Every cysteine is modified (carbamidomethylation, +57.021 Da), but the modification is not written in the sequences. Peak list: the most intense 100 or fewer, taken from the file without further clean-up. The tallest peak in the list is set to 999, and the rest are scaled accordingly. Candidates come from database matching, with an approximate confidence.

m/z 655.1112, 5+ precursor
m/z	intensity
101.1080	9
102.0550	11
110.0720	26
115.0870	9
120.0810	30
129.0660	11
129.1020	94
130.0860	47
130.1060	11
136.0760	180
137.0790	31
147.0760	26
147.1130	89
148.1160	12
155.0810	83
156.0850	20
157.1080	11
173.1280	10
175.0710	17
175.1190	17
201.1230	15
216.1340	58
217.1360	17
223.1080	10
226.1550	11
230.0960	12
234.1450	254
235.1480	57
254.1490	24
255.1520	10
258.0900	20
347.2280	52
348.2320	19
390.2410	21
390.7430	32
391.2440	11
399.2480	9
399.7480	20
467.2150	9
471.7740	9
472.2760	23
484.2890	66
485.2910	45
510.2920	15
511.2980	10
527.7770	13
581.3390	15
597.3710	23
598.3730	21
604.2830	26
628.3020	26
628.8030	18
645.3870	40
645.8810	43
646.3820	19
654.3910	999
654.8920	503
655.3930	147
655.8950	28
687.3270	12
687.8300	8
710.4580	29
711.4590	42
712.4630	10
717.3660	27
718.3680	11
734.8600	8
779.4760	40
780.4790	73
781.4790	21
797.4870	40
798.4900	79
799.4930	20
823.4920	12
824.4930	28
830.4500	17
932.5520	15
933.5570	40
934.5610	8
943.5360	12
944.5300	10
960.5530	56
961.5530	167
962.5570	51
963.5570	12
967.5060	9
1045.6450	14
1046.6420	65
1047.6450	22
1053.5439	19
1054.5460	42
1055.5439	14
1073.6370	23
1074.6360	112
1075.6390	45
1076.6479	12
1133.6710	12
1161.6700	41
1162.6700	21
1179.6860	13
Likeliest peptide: SSPCTSIIVSHDSGFLDNVCQHIIHYER
Confidence: 0.90
Chemical formula: C140H215N41O46S2
Mass error: +0.3 ppm
Intensity explained: 10%
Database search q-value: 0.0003
Protein: Elongation factor 3 (NCU07922, Q7S9Z6)
Position in protein: 600-627
Species: Neurospora crassa
Measured neutral mass: 3270.520 Da
Order not shown by the fragments: P3-D17, N18-V19, C20-Q21, H25-E27
Peak identities: 102.0550 -> imm. E, 110.0720 -> imm. H, 120.0810 -> imm. F, 136.0760 -> imm. Y, 137.0790 -> imm. Y iso1, 147.0760 -> a2, 157.1080 -> y1-18, 175.0710 -> b2, 175.1190 -> y1, 604.2830 -> y4, 628.3020 -> y9^2, 628.8030 -> y9^2 iso1, 717.3660 -> y5, 718.3680 -> y5 iso1, 734.8600 -> y11^2, 830.4500 -> y6, 967.5060 -> y7

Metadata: Sample origin: Neurospora crassa. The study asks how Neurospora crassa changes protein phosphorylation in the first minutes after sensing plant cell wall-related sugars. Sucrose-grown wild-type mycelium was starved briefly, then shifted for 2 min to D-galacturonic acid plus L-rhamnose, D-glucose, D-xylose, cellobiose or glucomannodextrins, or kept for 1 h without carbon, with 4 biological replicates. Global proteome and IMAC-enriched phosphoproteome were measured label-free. Conditions of this sample: strain: FGSC 2489; genotype: wild type; medium: Vogel's salts, pre-grown on 2% sucrose; treatment: glucomannodextrins; dose: 2 mM; time: 2 minute. Digestion: trypsin. Mass spectrometer used: Q Exactive.